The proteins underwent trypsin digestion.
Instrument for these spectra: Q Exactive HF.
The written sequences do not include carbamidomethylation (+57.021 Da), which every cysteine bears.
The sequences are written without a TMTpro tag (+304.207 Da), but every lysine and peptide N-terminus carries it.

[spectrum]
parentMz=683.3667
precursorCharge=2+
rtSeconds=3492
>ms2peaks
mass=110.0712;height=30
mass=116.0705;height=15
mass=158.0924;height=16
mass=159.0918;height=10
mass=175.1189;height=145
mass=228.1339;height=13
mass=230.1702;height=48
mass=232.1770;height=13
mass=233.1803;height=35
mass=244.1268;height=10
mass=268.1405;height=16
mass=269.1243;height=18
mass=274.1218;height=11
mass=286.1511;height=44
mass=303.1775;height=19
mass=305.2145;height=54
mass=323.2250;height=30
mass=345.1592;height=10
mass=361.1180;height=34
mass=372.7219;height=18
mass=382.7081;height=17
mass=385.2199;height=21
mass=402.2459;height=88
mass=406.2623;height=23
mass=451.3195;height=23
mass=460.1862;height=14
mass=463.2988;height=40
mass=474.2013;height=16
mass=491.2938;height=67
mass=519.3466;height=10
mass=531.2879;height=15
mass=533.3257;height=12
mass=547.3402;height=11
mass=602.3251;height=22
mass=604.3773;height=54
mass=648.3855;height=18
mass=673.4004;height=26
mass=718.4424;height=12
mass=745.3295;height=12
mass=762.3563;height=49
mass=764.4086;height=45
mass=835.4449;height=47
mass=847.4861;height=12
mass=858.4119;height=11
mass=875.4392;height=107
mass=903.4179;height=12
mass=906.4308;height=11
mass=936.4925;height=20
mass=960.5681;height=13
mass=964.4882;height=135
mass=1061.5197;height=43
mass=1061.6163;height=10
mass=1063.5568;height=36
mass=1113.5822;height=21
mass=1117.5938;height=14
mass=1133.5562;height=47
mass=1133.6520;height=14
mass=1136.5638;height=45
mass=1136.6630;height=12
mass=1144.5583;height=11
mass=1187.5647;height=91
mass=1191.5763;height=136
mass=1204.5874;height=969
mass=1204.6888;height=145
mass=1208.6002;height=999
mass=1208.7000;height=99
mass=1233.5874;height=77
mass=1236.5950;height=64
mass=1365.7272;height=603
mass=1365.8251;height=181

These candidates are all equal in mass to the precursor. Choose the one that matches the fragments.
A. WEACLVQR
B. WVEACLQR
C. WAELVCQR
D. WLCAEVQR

Chosen: D (WLCAEVQR). The number of matched b and y ions is 7 for A, 5 for B, 5 for C and 13 for D.

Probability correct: 0.99
Annotation:
158.0924 → y1-NH3
159.0918 → Imm-W
175.1189 → y1
286.1511 → y2-NH3
303.1775 → y2
305.2145 → cleaved tag
385.2199 → y3-NH3
402.2459 → y3
463.2988 → a1
491.2938 → b1
531.2879 → y4
602.3251 → y5
604.3773 → b2
745.3295 → y6-NH3
762.3563 → y6
764.4086 → b3
835.4449 → b4
858.4119 → y7-NH3
875.4392 → y7
936.4925 → a5
964.4882 → b5
1063.5568 → b6
1365.7272 → parent